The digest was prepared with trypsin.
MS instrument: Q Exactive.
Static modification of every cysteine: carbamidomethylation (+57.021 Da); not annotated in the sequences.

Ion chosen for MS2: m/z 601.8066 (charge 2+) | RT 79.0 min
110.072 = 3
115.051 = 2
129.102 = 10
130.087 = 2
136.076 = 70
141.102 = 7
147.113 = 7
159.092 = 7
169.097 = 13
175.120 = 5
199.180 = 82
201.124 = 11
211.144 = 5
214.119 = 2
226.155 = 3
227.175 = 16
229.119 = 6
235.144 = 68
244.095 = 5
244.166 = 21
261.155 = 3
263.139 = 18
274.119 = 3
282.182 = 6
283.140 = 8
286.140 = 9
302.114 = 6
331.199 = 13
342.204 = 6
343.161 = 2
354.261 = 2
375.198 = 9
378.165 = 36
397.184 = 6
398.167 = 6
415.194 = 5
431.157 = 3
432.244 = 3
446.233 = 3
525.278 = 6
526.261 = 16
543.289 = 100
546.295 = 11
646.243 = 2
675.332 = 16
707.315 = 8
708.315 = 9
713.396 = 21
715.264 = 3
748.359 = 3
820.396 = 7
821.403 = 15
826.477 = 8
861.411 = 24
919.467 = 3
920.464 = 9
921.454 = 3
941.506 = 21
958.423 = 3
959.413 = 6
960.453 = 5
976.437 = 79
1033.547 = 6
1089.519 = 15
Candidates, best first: {"IIDWENTSPK": "70%", "ILDWENTSPK": "30%"}
Neutral mass: 1201.599 Da
Interpreted peaks for the first candidate: 147.113 -> y1 | 244.166 -> y2 | 331.199 -> y3 | 432.244 -> y4 | 675.332 -> y6 | 861.411 -> y7 | 976.437 -> y8 | 1089.519 -> y9 | 227.175 -> b2 | 342.204 -> b3 | 129.102 -> y1-H2O | 130.087 -> y1-NH3 | 226.155 -> y2-H2O | 958.423 -> y8-H2O | 959.413 -> y8-NH3 | 199.180 -> a2 | 286.140 -> TSP internal | 415.194 -> IDW internal | 431.157 -> DWE internal | 159.092 -> imm(W)
Further peaks fit a co-eluting peptide: YVDIGIPANNK [z=2] - 261.155 -> y2 | 263.139 -> b2 | 375.198 -> y3 | 378.165 -> b3 | 446.233 -> y4 | 543.289 -> y5 | 713.396 -> y7 | 826.477 -> y8 | 941.506 -> y9